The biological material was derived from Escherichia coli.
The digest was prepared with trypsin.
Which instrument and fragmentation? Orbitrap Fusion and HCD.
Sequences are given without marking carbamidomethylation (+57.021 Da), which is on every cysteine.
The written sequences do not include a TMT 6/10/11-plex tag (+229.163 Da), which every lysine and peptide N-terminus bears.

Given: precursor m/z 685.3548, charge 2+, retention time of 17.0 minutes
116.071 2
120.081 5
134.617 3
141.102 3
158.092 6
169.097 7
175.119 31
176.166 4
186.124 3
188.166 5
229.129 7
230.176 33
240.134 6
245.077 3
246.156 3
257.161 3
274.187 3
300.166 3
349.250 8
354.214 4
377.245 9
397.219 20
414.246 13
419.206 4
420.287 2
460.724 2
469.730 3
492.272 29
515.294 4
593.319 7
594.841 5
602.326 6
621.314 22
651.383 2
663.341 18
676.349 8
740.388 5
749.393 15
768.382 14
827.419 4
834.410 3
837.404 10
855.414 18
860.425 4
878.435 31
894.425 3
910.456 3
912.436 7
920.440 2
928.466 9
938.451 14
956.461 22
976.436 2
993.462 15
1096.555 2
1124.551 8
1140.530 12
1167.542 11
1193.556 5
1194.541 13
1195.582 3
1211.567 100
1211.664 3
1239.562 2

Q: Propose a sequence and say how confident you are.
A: FDEFSTPAAR
Reliability: 0.99

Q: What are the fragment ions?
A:
120.081: immonium F
141.102: internal-PA-CO
158.092: y1-NH3
169.097: internal-PA
175.119: y1
229.129: y2-NH3
240.134: internal-PAA
245.077: internal-DE
246.156: y2
300.166: y3-NH3
397.219: y4-NH3
414.246: y4
515.294: y5
602.326: y6
621.314: b3
676.349: precursor-H2O++
749.393: y7
768.382: b4
827.419: a5
837.404: b5-H2O
855.414: b5
860.425: y8-H2O
878.435: y8
928.466: a6
938.451: b6-H2O
956.461: b6
976.436: y9-NH3
993.462: y9
1096.555: a8
1124.551: b8
1195.582: b9

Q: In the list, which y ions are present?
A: y1, y2, y4, y5, y6, y7, y8 and y9.

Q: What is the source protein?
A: Glutaredoxin 2 (grxB, P0AC61), residues 110 to 119.

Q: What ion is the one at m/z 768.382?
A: The annotation at m/z 768.382 is b4, which stands for the first 4 residues (FDEF), charge 1+.

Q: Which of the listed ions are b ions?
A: b3, b4, b5, b6, b8 and b9.